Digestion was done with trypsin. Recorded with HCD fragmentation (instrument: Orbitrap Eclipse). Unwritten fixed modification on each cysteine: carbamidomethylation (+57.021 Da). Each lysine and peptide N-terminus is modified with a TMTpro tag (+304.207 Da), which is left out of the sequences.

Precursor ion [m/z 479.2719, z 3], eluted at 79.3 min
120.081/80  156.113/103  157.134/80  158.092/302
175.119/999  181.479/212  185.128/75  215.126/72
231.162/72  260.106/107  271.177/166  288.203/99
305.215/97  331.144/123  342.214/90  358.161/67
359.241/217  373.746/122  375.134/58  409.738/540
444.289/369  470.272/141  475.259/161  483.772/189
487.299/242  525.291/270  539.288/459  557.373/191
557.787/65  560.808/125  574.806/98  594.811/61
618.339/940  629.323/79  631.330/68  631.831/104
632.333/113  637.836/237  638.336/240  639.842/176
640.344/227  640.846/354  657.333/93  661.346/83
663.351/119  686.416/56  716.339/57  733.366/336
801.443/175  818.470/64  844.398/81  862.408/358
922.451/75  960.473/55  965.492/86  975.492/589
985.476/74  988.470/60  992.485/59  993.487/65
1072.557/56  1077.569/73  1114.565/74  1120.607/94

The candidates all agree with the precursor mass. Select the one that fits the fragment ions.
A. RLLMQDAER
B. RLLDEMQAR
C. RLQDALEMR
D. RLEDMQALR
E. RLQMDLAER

Select D (RLEDMQALR). For the b and y ions, the match counts are 4 for A, 4 for B, 4 for C, 15 for D and 4 for E.

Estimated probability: 99%
Peak annotations: 157.134 internal-AL-28; 158.092 y1-17; 175.119 y1; 185.128 internal-AL; 231.162 b1(2+); 260.106 internal-MQ; 271.177 y2-17; 288.203 y2; 305.215 tag ion; 331.144 internal-MQA; 342.214 y3-17; 358.161 internal-LED; 359.241 y3; 375.134 internal-DMQ; 409.738 b4(2+); 470.272 y4-17; 475.259 b5(2+); 487.299 y4; 539.288 b6(2+); 557.373 b2-17; 574.806 b7(2+); 618.339 y5; 686.416 b3-17; 716.339 y6-17; 733.366 y6; 801.443 b4-17; 818.470 b4; 844.398 y7-18; 862.408 y7; 975.492 y8; 1077.569 b6